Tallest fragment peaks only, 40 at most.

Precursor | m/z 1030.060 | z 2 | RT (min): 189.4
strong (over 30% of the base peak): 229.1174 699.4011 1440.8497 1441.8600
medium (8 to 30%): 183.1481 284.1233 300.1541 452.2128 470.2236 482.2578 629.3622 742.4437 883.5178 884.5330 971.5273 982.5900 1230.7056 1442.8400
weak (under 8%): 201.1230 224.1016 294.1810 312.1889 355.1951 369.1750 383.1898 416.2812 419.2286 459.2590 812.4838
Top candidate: DLASTMPITFVAIPADVVAK [probable]
Modified residues: none
Chemical formula: C94H155N21O28S
Intensity explained: 81%
Cleavages seen: 9 of 19
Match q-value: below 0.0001
From protein: C4-dicarboxylate ABC transporter (PA5545, Q9HT29)
Species: Pseudomonas aeruginosa
Measured neutral mass: 2058.105 Da
Peak labels: 699.40 is y7; 1441.86 is y14 isotope; 1440.85 is y14; 229.12 is b2; 300.15 is b3; 629.36 is int(PITFVA); 470.22 is b5-H2O; 883.52 is y9; 482.26 is int(PADVV); 1230.71 is y12; 982.59 is y10; 284.12 is int(PAD); 383.19 is int(PADV); 201.12 is a2; 812.48 is y8; 369.18 is b4-H2O; 416.28 is y4; 459.26 is int(PITF); 419.23 is int(TFVA); 294.18 is int(PIT-H2O); 312.19 is int(PIT)

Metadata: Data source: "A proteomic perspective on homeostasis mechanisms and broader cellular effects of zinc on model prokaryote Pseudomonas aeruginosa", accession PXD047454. Organism of origin: Pseudomonas aeruginosa PAO1. The sample: material: cells; medium: M9 minimal medium; time: 16 h (mid-log phase). Digest: trypsin. MS used: Q Exactive.